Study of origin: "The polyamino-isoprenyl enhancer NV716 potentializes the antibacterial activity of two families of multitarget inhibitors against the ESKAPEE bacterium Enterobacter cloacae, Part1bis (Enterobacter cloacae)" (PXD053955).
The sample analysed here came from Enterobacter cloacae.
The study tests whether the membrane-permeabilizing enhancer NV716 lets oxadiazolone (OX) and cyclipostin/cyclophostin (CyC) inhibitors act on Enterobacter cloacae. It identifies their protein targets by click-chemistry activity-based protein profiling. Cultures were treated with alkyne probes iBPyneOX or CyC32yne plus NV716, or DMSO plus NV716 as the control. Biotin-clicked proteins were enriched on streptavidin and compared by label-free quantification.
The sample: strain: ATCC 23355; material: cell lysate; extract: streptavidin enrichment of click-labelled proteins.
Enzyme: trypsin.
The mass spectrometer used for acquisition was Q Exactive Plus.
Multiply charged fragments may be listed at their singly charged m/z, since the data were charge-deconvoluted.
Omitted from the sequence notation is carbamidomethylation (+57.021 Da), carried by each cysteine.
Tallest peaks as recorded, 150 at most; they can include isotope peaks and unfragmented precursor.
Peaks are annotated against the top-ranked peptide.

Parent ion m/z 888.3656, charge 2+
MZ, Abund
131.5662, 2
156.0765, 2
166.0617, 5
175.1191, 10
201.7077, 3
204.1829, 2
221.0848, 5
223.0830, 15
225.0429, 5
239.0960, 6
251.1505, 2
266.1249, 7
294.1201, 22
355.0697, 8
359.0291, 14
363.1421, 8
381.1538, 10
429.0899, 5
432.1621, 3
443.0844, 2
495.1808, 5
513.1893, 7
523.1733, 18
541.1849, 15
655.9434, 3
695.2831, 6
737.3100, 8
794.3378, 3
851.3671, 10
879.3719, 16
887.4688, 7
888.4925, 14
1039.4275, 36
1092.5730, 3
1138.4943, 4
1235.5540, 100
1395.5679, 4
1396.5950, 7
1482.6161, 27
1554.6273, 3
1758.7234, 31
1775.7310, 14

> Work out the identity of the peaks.
175.1191 = y(1) +R, 695.2831 = y(6), 851.3671 = y(8) +GV, 1039.4275 = y(10) +GM, 1138.4943 = y(11) +V, 1235.5540 = y(12) +P, 1395.5679 = y(13) +C, 1482.6161 = y(14) +S, 166.0617 = b(1) +[Formyl]-H, 223.0830 = b(2) +G, 294.1201 = b(3) +A, 381.1538 = b(4) +S, 541.1849 = b(5) +C, 737.3100 = b(7) +PV, 794.3378 = b(8) +G, 363.1421 = b(4)-H2O, 523.1733 = b(5)-H2O, 266.1249 = a(3), 513.1893 = a(5), 879.3719 = prec-H2O(2+), 1775.7310 = prec

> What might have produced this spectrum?
- [Formyl]-HGASCPVGMGVSCSADR - probable

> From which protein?
Fumarate hydratase class I (HWQ14_17640, A0A7H8UI07), residues 306 to 322; the same sequence is also encoded elsewhere (other genes: 9).